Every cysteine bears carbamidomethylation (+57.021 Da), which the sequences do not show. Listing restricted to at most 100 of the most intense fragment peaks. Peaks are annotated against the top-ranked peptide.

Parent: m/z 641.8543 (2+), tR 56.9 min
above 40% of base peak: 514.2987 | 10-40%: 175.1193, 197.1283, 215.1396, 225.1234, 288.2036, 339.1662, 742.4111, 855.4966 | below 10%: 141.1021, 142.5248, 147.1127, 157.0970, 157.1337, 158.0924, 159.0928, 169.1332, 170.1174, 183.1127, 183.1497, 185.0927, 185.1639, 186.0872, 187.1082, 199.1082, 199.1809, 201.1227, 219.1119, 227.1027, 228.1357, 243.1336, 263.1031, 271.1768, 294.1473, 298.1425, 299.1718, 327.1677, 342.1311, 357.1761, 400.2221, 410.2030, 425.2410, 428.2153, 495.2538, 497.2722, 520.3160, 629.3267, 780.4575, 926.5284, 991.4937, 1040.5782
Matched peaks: [(175.1193, "y1 +R"), (288.2036, "y2 +L"), (514.2987, "y4 +PE"), (629.3267, "y5 +D"), (742.4111, "y6 +I"), (855.4966, "y7 +L"), (926.5284, "y8 +A"), (1040.5782, "y9 +N"), (243.1336, "b2 +EL"), (357.1761, "b3 +N"), (428.2153, "b4 +A"), (158.0924, "y1-NH3"), (271.1768, "y2-NH3"), (400.2221, "y3-NH3"), (497.2722, "y4-NH3"), (225.1234, "b2-H2O"), (339.1662, "b3-H2O"), (410.2030, "b4-H2O"), (215.1396, "a2"), (186.0872, "NA internal"), (199.1082, "PE-CO internal"), (227.1027, "PE internal"), (228.1357, "LN internal"), (299.1718, "LNA internal"), (342.1311, "DPE internal")]
Likeliest peptide: ELNALIDPELR
Match probability: 0.99
Not ruled out: none in contention
Precursor mass error: +0.9 ppm | Explained intensity: 76% | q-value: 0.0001 | Taxon: Madurella mycetomatis

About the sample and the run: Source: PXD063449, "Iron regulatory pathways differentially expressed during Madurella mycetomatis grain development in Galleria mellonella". The sample under study is from Madurella mycetomatis. Experimental condition: strain: MM55; material: mycelia; treatment: iron limitation; time: 7 days; medium: iron-deplete yeast nitrogen base with glucose and glutamine, pH 6.5; extract: SDS lysate, FASP tryptic digest. The proteins underwent trypsin digestion. Run on Q Exactive, fragmented with HCD.